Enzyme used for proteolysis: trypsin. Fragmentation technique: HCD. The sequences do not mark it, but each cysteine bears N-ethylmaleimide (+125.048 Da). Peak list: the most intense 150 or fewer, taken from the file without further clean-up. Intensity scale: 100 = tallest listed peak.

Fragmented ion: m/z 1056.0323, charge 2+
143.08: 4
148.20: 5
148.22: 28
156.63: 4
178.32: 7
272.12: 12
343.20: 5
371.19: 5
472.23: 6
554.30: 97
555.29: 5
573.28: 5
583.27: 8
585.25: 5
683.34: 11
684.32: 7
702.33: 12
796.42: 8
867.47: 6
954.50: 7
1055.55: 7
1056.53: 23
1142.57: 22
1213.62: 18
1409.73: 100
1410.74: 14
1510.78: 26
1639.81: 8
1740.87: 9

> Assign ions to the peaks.
554.30 y_5 | 683.34 y_6 | 796.42 y_7 | 867.47 y_8 | 954.50 y_9 | 1142.57 y_11 | 1213.62 y_12 | 1409.73 y_14 | 1510.78 y_15 | 1639.81 y_16 | 1740.87 y_17 | 143.08 b_2 | 272.12 b_3 | 371.19 b_4 | 472.23 b_5 | 702.33 b_7 | 583.27 b_6-H2O | 684.32 b_7-H2O | 343.20 a_4 | 1410.74 y_14+i

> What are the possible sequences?
AAEVTETPVASTSALEPPANR (high, 99%)

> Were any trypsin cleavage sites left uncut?
Zero.